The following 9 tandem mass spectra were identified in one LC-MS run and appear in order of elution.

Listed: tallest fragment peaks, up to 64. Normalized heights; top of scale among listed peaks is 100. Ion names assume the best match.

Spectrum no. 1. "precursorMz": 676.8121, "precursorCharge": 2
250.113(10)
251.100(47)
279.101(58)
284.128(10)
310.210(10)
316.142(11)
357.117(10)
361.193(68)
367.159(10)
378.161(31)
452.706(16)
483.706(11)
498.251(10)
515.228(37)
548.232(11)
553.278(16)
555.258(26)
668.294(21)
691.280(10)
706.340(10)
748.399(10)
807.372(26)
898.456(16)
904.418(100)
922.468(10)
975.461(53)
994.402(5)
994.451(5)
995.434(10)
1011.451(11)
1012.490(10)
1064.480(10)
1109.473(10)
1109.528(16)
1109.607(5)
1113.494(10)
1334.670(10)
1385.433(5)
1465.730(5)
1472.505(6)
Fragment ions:
  807.372 y7
  904.418 y8
  452.706 y8 2+
  975.461 y9
  279.101 b2
  378.161 b3
  251.100 a2
  668.294 parent-NH3 2+
  515.228 internal-PTANM
Possible identities: {"DYVAPTANMDQK": "90%"}
Chemical formula: C57H89N15O21S; Matched intensity: 50%; Residues the ladder does not order: D1-Y2, T6-K12

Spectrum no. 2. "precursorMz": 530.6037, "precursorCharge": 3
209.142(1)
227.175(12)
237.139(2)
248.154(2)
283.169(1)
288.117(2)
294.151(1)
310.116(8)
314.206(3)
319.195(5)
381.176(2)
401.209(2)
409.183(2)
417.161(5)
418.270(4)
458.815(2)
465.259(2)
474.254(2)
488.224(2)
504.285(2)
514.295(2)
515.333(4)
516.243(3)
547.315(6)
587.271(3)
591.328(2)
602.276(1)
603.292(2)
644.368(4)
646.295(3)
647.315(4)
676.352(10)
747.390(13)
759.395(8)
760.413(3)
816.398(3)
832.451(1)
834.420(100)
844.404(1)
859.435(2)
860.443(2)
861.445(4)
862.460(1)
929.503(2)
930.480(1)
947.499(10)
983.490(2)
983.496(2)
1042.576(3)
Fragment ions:
  515.333 y4
  644.368 y5
  759.395 y6
  983.490 y8
  591.328 y10 2+
  310.116 b3
  409.183 b4
  676.352 b7-H2O
Possible identities: {"DGHVVVSHDENLLR": "90%"}
Chemical formula: C67H108N22O23; Matched intensity: 15%; Residues the ladder does not order: D1-H3, S7-H8, N11-R14

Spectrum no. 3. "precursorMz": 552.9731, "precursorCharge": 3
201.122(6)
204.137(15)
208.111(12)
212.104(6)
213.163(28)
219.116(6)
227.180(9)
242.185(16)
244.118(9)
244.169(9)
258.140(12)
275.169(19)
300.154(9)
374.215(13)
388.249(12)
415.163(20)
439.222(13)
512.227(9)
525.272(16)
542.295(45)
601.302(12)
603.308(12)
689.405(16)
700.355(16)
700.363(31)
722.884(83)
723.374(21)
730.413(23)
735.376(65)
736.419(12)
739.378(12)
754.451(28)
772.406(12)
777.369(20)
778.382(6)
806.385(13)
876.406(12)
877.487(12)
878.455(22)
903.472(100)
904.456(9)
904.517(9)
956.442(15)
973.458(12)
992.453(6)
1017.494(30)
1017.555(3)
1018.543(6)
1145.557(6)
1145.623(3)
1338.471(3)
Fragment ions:
  275.169 y2
  388.249 y3
  735.376 y6
  903.472 y8
  1017.494 y9
  1145.623 y10
  722.884 y13 2+
  772.406 y14 2+
  213.163 b2
  754.451 b7
  258.140 y2-NH3
  904.517 b9-H2O
  242.185 a3
  212.104 internal-NP
Possible identities: {"LVGELKNPAMDTLQK": "99%"}
Chemical formula: C72H125N19O23S; Matched intensity: 46%; Residues the ladder does not order: G3-L5, P8-A9, M10-T12, Q14-K15

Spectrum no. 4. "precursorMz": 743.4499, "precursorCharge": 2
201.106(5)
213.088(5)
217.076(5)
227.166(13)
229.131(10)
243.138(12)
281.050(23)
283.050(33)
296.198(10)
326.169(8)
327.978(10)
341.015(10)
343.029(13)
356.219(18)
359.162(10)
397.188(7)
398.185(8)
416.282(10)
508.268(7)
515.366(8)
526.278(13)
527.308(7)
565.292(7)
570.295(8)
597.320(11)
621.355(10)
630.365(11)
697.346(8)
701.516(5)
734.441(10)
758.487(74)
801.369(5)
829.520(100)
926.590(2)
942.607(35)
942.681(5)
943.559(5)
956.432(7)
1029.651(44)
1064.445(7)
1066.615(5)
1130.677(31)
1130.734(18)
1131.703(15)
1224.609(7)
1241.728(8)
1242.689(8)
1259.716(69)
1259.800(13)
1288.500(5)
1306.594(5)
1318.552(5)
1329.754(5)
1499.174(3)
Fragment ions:
  515.366 y4
  758.487 y7
  829.520 y8
  942.607 y9
  1029.651 y10
  1130.677 y11
  1259.716 y12
  630.365 y12 2+
  356.219 b3
  1241.728 y12-H2O
  1242.689 y12-NH3
  621.355 y12-H2O 2+
  526.278 b5-H2O
  734.441 parent-H2O 2+
Possible identities: {"LIETSIAGSVVLKR": "99%"}
Chemical formula: C66H120N18O20; Matched intensity: 55%; Residues the ladder does not order: G8-V10, V11-R14

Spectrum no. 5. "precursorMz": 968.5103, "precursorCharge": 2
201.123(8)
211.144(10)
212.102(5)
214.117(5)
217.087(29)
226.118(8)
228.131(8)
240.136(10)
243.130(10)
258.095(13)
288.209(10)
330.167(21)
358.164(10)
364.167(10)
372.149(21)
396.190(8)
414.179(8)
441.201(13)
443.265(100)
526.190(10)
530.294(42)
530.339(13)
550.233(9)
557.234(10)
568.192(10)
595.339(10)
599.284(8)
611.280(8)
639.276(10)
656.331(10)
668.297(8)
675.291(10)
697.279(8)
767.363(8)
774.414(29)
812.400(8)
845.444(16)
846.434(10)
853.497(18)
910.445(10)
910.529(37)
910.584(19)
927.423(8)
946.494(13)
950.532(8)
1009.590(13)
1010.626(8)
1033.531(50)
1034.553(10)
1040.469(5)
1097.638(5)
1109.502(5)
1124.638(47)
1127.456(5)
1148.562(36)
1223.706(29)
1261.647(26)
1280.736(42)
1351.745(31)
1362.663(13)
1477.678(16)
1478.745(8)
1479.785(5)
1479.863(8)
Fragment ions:
  443.265 y4
  530.294 y5
  910.529 y9
  1009.590 y10
  1124.638 y11
  1223.706 y12
  1280.736 y13
  1351.745 y14
  214.117 b2
  812.400 b9
  927.423 b10
  201.123 y2-NH3
  910.445 y19-NH3 2+
  639.276 b7-NH3
Possible identities: {"VNAGDQAGVDVGPLISPQAK": "90%"}
Chemical formula: C83H138N24O29; Matched intensity: 38%; Residues the ladder does not order: V1-N2, A3-Q6, G12-I15, P17-K20

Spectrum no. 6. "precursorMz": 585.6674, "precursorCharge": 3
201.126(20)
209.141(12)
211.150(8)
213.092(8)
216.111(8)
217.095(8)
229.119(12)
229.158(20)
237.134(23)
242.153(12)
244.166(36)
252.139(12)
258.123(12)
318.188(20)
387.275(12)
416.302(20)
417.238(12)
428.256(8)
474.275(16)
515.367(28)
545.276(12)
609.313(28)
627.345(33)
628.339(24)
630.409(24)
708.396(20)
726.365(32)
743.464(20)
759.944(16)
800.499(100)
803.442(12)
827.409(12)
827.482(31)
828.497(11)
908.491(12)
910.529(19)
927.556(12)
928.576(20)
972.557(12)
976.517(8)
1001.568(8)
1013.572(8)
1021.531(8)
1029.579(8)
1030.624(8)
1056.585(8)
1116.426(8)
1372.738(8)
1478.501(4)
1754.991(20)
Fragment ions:
  416.302 y3
  515.367 y4
  743.464 y6
  800.499 y7
  928.576 y8
  759.944 y14 2+
  237.134 b2
  910.529 y8-H2O
  318.188 b3-H2O
  609.313 b6-H2O
  708.396 b7-H2O
  209.141 a2
  1754.991 parent
Possible identities: {"HVVFGSVTQGLDVIRK": "90%"}
Chemical formula: C79H131N23O22; Matched intensity: 41%; Residues the ladder does not order: H1-V2, V3-T8, L11-D12, I14-K16

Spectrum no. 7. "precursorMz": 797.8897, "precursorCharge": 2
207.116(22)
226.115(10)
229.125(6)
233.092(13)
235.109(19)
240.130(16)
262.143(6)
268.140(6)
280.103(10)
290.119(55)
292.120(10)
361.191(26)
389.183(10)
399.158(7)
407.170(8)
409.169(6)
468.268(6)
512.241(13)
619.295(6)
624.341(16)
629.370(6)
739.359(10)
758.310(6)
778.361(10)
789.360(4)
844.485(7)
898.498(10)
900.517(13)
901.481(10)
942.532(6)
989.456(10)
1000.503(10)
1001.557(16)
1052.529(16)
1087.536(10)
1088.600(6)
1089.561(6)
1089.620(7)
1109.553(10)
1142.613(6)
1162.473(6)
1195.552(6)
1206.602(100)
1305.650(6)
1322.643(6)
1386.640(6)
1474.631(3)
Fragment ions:
  624.341 y6
  1052.529 y10
  1109.553 y11
  1206.602 y12
  1305.650 y13
  233.092 b2
  290.119 b3
  389.183 b4
  361.191 a4
Possible identities: {"TMGVPGEDLAGVYSAK": "90%"}
Chemical formula: C69H111N17O24S; Matched intensity: 43%; Residues the ladder does not order: T1-M2, E7-A10, G11-K16

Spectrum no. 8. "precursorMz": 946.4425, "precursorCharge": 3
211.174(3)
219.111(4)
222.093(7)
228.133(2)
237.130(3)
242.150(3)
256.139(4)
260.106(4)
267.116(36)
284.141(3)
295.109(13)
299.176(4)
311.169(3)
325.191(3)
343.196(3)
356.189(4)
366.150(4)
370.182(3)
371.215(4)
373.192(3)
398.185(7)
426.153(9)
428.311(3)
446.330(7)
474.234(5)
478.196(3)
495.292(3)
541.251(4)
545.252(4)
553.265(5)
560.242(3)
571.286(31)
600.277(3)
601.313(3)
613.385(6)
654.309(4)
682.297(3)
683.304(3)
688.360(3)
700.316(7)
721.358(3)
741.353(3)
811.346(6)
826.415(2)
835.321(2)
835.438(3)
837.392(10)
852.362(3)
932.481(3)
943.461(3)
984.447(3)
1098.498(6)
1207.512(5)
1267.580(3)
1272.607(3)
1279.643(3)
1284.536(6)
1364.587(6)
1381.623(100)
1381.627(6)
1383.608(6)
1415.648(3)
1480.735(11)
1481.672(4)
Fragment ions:
  474.234 y4
  571.286 y5
  700.316 y6
  837.392 y7
  984.447 y8
  1098.498 y9
  1381.627 y11
  295.109 b2
  426.153 b3
  852.362 b8
  553.265 y5-H2O
  683.304 y6-NH3
  1364.587 y11-NH3
  267.116 a2
  242.150 internal-AGL
  260.106 internal-MAG
  343.196 internal-IQT
  366.150 internal-YMA
  373.192 internal-MAGL
  398.185 internal-PWN
  545.252 internal-PWNF
Possible identities: {"MYMAGLNAIQTYVPWNFHEPSPDR": "90%"}
Chemical formula: C129H185N33O36S2; Matched intensity: 40%; Residues the ladder does not order: M1-Y2, A4-A8, I9-V13, P14-W15, S21-R24

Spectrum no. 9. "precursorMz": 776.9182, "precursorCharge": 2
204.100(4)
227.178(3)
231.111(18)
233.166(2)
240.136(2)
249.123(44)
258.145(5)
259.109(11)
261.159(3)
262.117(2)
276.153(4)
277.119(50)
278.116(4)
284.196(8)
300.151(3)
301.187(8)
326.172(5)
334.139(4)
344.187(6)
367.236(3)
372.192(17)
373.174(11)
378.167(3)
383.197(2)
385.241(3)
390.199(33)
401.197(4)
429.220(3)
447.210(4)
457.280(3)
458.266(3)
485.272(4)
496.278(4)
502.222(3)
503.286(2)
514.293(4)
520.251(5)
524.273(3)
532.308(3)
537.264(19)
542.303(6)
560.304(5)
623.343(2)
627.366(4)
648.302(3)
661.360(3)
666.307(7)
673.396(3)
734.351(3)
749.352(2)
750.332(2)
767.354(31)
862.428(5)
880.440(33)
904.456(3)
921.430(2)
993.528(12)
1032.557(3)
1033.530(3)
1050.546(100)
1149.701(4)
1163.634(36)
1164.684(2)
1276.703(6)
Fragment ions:
  276.153 y2
  537.264 y4
  666.307 y5
  767.354 y6
  880.440 y7
  993.528 y8
  1050.546 y9
  1276.703 y11
  277.119 b2
  390.199 b3
  503.286 b4
  560.304 b5
  673.396 b6
  1163.634 b10
  258.145 y2-H2O
  373.174 y3-NH3
  648.302 y5-H2O
  749.352 y6-H2O
  750.332 y6-NH3
  862.428 y7-H2O
  1033.530 y9-NH3
  259.109 b2-H2O
  372.192 b3-H2O
  485.272 b4-H2O
  542.303 b5-H2O
  249.123 a2
  532.308 a5
  233.166 internal-FL-CO
  261.159 internal-FL
  262.117 internal-FN
  284.196 internal-LIG
  378.167 internal-TEF
  385.241 internal-GIIT
Possible identities: {"EFLIGIITEFNEK": "99%"}
Chemical formula: C73H113N15O22; Matched intensity: 79%; Residues the ladder does not order: E1-F2, E12-K13

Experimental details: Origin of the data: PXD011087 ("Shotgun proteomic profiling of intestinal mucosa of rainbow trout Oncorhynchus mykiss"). Sample: Oncorhynchus mykiss. Rainbow trout were bath-exposed to Yersinia ruckeri biotype 1 (CSF007-82) or biotype 2 (A7959-11), or mock-exposed to sterile broth, and the posterior intestinal mucosa was sampled to profile proteome changes. Pools of three fish form three biological replicates per group; these runs are the information-dependent acquisition runs at 3 days post exposure. Sample conditions: material: posterior intestinal mucosa; treatment: Yersinia ruckeri biotype 2 (A7959-11) bath exposure; time: 3 days post exposure; extract: FASP tryptic digest. Proteins were proteolysed with trypsin. Data acquired on TripleTOF 5600.